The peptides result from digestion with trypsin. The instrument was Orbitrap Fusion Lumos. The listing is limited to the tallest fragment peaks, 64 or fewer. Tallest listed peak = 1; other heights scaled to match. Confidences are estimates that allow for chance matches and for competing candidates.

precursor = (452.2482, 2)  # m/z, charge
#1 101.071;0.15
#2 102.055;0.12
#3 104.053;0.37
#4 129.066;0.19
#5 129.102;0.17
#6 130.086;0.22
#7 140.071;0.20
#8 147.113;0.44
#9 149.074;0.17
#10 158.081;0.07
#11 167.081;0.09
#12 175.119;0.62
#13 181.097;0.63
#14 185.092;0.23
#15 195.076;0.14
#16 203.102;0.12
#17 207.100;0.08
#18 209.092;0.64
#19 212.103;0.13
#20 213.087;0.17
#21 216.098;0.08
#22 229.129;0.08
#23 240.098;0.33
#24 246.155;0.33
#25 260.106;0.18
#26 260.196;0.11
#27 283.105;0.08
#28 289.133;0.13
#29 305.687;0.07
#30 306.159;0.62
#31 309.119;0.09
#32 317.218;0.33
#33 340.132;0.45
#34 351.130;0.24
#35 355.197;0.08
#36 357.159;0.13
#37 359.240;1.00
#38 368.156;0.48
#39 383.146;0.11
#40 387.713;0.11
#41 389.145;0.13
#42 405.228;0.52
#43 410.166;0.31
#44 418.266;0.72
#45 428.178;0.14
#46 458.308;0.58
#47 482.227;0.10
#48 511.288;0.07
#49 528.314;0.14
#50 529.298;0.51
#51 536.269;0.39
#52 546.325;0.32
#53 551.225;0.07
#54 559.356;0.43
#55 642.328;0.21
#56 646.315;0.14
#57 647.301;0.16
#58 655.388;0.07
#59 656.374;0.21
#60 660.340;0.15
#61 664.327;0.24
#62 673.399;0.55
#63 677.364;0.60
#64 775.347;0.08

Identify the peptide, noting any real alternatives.
ETNTVLAR
Estimated probability: 0.99

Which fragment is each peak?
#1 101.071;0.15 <none>
#2 102.055;0.12 <a1>
#3 104.053;0.37 <none>
#4 129.066;0.19 <none>
#5 129.102;0.17 <none>
#6 130.086;0.22 <none>
#7 140.071;0.20 <none>
#8 147.113;0.44 <none>
#9 149.074;0.17 <none>
#10 158.081;0.07 <none>
#11 167.081;0.09 <none>
#12 175.119;0.62 <y1>
#13 181.097;0.63 <none>
#14 185.092;0.23 <none>
#15 195.076;0.14 <none>
#16 203.102;0.12 <a2>
#17 207.100;0.08 <none>
#18 209.092;0.64 <none>
#19 212.103;0.13 <none>
#20 213.087;0.17 <b2-H2O>
#21 216.098;0.08 <none>
#22 229.129;0.08 <y2-NH3>
#23 240.098;0.33 <none>
#24 246.155;0.33 <y2>
#25 260.106;0.18 <none>
#26 260.196;0.11 <none>
#27 283.105;0.08 <none>
#28 289.133;0.13 <none>
#29 305.687;0.07 <none>
#30 306.159;0.62 <none>
#31 309.119;0.09 <none>
#32 317.218;0.33 <none>
#33 340.132;0.45 <none>
#34 351.130;0.24 <none>
#35 355.197;0.08 <none>
#36 357.159;0.13 <none>
#37 359.240;1.00 <y3>
#38 368.156;0.48 <none>
#39 383.146;0.11 <none>
#40 387.713;0.11 <none>
#41 389.145;0.13 <none>
#42 405.228;0.52 <none>
#43 410.166;0.31 <none>
#44 418.266;0.72 <none>
#45 428.178;0.14 <b4-H2O>
#46 458.308;0.58 <y4>
#47 482.227;0.10 <none>
#48 511.288;0.07 <none>
#49 528.314;0.14 <none>
#50 529.298;0.51 <none>
#51 536.269;0.39 <none>
#52 546.325;0.32 <none>
#53 551.225;0.07 <none>
#54 559.356;0.43 <y5>
#55 642.328;0.21 <none>
#56 646.315;0.14 <none>
#57 647.301;0.16 <none>
#58 655.388;0.07 <y6-H2O>
#59 656.374;0.21 <y6-NH3>
#60 660.340;0.15 <none>
#61 664.327;0.24 <none>
#62 673.399;0.55 <y6>
#63 677.364;0.60 <none>
#64 775.347;0.08 <none>

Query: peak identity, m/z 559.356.
The signal at m/z 559.356 corresponds to y5, namely the last 5 residues (TVLAR), charge 1+.

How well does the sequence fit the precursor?
Using the theoretical m/z of 452.2483, one obtains an error of -0.3 ppm.

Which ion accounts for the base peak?
The signal at m/z 359.240 is annotated y3: the last 3 residues (LAR), charge 1+.